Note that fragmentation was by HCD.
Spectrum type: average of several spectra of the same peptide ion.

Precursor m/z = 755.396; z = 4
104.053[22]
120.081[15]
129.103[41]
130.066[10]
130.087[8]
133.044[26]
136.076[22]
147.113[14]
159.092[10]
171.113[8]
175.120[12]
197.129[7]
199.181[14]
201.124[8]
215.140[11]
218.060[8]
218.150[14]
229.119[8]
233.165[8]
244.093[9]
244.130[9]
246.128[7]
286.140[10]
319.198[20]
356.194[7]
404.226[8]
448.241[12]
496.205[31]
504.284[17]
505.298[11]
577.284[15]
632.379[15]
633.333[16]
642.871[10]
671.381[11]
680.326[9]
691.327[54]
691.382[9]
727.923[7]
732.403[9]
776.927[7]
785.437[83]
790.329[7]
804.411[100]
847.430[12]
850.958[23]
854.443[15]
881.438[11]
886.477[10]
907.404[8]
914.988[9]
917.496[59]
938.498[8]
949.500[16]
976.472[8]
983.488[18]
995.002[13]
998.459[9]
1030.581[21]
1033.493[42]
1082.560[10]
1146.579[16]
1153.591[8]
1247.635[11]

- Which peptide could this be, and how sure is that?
  KDFIKPSINLQGLDMAGC[+57.0215]LILNEETAK
Match confidence: confident, 99%

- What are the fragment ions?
  804.411 -> y7, 785.437 -> b14++, 917.496 -> y8, 691.327 -> y6, 129.103 -> y1-H2O, 133.044 -> imm C(cam), 850.958 -> b15++, 104.053 -> imm M, 1030.581 -> y9, 319.198 -> y3, 504.284 -> b4, 120.081 -> imm F, 632.379 -> b5, 577.284 -> y5, 147.113 -> y1, 218.150 -> y2, 995.002 -> b18++, 448.241 -> y4, 1247.635 -> y11, 671.381 -> b12++, 886.477 -> b16++, 286.140 -> internal GLD, 642.871 -> b11++, 244.130 -> b2, 914.988 -> b17++, 244.093 -> internal NE, 171.113 -> internal GL, 218.060 -> internal GC[+57.0215], 229.119 -> internal LD, 201.124 -> y2-NH3, 130.087 -> y1-NH3, 776.927 -> b14-NH3++, 356.194 -> internal NLQ, 727.923 -> b13++

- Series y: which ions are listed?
  y1, y2, y3, y4, y5, y6, y7, y8, y9 and y11.